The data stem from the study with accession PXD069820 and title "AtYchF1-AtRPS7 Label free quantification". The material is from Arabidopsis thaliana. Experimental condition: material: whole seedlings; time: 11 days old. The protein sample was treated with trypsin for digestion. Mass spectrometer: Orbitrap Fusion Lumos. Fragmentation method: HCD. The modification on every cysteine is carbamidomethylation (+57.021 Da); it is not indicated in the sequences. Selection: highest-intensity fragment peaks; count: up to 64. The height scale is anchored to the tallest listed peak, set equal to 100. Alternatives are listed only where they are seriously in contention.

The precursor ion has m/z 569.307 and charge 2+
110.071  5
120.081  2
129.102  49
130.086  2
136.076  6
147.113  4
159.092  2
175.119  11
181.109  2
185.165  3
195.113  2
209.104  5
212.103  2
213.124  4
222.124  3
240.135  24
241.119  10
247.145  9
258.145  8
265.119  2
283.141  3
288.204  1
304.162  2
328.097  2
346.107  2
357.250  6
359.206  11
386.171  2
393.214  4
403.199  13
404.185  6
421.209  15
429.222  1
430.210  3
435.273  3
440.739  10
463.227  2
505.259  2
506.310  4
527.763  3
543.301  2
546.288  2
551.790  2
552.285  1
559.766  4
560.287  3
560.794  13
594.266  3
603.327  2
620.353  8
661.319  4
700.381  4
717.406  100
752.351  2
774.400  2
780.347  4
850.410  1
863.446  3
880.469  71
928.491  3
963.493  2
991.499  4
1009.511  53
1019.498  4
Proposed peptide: KEYPNAFIR
Confidence: very strong
Modified residues: none; Molecular formula: C53H80N14O14; Intensity explained: 73%; Source protein: Ribulose bisphosphate carboxylase small subunit 1A, chloroplastic (RBCS-1A, P10795); Residues: 147-155; Protein's organism: Arabidopsis thaliana; Order not shown by the fragments: none
Fragment assignments: [(175.119, "y1"), (288.204, "y2"), (435.273, "y3"), (506.310, "y4"), (620.353, "y5"), (717.406, "y6"), (359.206, "y6++"), (880.469, "y7"), (440.739, "y7++"), (1009.511, "y8"), (505.259, "y8++"), (258.145, "b2"), (421.209, "b3"), (850.410, "b7"), (963.493, "b8"), (603.327, "y5-NH3"), (700.381, "y6-NH3"), (863.446, "y7-NH3"), (991.499, "y8-H2O"), (240.135, "b2-H2O"), (241.119, "b2-NH3"), (403.199, "b3-H2O"), (404.185, "b3-NH3"), (393.214, "a3"), (560.794, "p-NH3++"), (212.103, "int PN"), (283.141, "int PNA"), (430.210, "int PNAF"), (120.081, "Imm-F"), (136.076, "Imm-Y")]